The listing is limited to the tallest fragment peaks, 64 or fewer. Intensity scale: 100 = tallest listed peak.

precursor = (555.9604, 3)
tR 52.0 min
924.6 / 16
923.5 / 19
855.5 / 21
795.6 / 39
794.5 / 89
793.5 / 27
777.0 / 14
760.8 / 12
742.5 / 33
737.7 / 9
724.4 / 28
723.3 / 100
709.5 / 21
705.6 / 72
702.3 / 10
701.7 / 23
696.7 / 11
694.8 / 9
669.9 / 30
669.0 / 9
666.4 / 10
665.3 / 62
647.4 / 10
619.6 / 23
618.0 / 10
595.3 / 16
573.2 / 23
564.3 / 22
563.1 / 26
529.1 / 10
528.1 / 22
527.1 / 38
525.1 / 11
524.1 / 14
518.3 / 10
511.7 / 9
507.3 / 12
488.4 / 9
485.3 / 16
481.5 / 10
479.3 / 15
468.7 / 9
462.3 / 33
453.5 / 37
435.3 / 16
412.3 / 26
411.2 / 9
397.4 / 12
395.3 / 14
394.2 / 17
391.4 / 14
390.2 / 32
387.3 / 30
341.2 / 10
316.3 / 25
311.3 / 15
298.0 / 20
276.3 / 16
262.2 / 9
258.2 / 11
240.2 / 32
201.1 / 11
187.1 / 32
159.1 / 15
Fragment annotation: 435.3 (y3 +MER) | 665.3 (y5 +TE) | 793.5 (y6 +K) | 397.4 (y6^2) | 453.5 (y7^2 +L) | 527.1 (y8^2 +F) | 563.1 (y9^2 +A) | 619.6 (y10^2 +I) | 669.9 (y11^2 +T) | 705.6 (y12^2 +A) | 411.2 (b4-H2O) | 595.3 (b6-H2O) | 666.4 (y5+i)
ID: QQATIAFLKTEMER
Match confidence: near certain
Mods: none
Theoretical neutral mass: 1664.8556 Da
Mass error: +2.3 ppm
Share of listed intensity explained: 27%
From protein: Leucine zipper protein 2 (LUZP2, A0A8D0WZU1)
Taxon: Sus scrofa
Measured neutral mass: 1664.859 Da
Stretches of unproven order: T10-E11, M12-R14

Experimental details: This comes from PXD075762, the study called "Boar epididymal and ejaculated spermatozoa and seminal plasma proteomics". The sample is from Sus scrofa domesticus. Sample details: strain: Pietrain; material: epididymal spermatozoa; health: mature fertile; fraction: gel band 16; extract: SDS extraction, SDS-PAGE in-gel tryptic digest. The digest was prepared with trypsin. Instrument: LTQ Orbitrap Velos; fragmentation: CID. MS2 resolution: low (0.5 m/z tolerance).